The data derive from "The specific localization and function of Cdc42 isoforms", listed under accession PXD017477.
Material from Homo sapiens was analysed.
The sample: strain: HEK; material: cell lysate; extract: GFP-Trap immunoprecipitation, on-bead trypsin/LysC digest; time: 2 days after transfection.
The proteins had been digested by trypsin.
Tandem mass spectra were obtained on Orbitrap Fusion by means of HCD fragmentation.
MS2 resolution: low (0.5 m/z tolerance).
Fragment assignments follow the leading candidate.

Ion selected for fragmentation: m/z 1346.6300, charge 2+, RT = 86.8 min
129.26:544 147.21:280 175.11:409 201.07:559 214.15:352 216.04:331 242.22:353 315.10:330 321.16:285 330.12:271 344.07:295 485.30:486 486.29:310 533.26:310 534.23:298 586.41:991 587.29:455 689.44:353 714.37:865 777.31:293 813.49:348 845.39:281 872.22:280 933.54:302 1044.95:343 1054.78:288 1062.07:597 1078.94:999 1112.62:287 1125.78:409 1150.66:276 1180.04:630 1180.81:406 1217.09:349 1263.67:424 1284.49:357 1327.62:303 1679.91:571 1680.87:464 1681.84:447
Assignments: 147.21 y1+ | 214.15 a2+ | 242.22 b2+ | 533.26 y5+ | 689.44 y13++ | 845.39 y8+ | 1112.62 b10-H2O+ | 1263.67 y12+
Rank 1: QLAEEPMDTDQGNSMLSAIQSEVAK
Certainty: 90%
Modified residues: none
Cleavages seen: 6 of 24
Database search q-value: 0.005
Protein match: Isoform 2 of Ubiquitin carboxyl-terminal hydrolase isozyme L5 (UCHL5, Q9Y5K5-2)
Position in protein: 241-265
Taxon: Homo sapiens
Observed mass: 2691.245 Da
Stretches of unproven order: Q1-L2, A3-G12, S14-S17, A18-Q20, S21-A24